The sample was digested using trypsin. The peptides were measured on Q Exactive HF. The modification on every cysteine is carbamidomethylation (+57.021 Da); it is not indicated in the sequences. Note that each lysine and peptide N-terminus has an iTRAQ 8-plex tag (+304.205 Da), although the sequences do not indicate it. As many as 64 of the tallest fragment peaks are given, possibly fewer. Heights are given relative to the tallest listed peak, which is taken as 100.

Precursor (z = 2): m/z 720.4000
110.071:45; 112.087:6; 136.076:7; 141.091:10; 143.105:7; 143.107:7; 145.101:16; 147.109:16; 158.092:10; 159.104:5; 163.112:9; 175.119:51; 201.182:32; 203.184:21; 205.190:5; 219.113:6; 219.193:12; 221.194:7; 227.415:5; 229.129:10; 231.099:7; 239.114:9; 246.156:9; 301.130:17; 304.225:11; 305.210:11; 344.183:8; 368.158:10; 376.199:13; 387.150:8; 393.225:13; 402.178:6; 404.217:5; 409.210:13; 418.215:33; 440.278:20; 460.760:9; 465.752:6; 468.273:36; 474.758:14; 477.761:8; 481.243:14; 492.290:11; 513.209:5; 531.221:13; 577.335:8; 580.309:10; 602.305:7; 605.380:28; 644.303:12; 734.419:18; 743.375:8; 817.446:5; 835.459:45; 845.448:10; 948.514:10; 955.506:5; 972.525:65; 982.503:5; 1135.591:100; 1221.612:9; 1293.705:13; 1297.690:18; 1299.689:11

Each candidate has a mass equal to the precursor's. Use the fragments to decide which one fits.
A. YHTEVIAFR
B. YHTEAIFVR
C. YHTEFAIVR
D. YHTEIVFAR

D, i.e. YHTEIVFAR. In terms of matched b and y ions, the counts are 8 for A, 7 for B, 8 for C and 12 for D.

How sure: firm, 99%
Annotated peaks: 175.119: y1, 246.156: y2, 393.225: y3, 492.290: y4, 605.380: y5, 734.419: y6, 835.459: y7, 972.525: y8, 468.273: b1, 418.215: b4^2, 948.514: b5, 474.758: b5^2, 158.092: y1-NH3, 229.129: y2-NH3, 376.199: y3-NH3, 817.446: y7-H2O, 955.506: y8-NH3, 477.761: y8-H2O^2, 409.210: b4-H2O^2, 465.752: b5-H2O^2, 440.278: a1, 577.335: a2, 219.113: int. FA, 231.099: int. TE, 239.114: int. HT, 344.183: int. TEI, 368.158: int. HTE, 481.243: int. HTEI, 110.071: immonium H, 112.087: immonium R-NH3, 136.076: immonium Y, 305.210: intact tag